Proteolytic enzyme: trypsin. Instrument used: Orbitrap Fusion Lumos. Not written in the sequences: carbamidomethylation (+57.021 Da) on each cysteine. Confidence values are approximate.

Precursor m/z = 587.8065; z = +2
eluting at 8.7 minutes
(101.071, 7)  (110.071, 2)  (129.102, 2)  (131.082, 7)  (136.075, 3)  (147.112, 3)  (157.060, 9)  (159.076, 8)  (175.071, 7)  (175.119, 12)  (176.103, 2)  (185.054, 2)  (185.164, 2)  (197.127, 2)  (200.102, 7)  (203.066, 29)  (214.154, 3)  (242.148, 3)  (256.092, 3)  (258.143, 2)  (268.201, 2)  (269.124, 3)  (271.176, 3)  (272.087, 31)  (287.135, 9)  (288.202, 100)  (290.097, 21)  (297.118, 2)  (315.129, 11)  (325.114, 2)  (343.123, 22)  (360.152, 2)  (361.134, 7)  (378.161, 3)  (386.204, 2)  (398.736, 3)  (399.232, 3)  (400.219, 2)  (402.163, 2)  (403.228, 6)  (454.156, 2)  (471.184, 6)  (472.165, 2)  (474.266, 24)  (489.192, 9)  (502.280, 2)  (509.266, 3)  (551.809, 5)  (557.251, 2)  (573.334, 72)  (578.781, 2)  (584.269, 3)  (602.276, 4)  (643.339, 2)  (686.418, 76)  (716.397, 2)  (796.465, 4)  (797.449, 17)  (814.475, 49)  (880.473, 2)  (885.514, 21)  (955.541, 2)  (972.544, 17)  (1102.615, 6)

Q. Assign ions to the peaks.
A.
y1+ +R 175.119
y2+ +I 288.202
y3+ +D 403.228
y4+ +A 474.266
y5+ +V 573.334
y6+ +I 686.418
y7+ +Q 814.475
y8+ +A 885.514
y9+ +S 972.544
b2+ +SD 203.066
b3+ +S 290.097
b4+ +A 361.134
b5+ +Q 489.192
b6+ +I 602.276
y2-NH3+ 271.176
y3-NH3+ 386.204
y7-H2O+ 796.465
y7-NH3+ 797.449
y7-H2O++ 398.736
y7-NH3++ 399.232
b2-H2O+ 185.054
b3-H2O+ 272.087
b4-H2O+ 343.123
b5-H2O+ 471.184
b5-NH3+ 472.165
b6-H2O+ 584.269
a2+ 175.071
internal SA-CO 131.082
internal SA 159.076
internal AQ 200.102
internal QI-CO 214.154
internal QI 242.148
internal SAQ-H2O 269.124
internal SAQ 287.135
internal SAQI 400.219
internal DSAQ 402.163
Q immonium 101.071

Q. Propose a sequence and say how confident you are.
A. SDSAQIVADIR
Conf.: almost certain

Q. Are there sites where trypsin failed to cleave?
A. Zero.

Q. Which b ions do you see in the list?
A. b2, b3, b4, b5 and b6.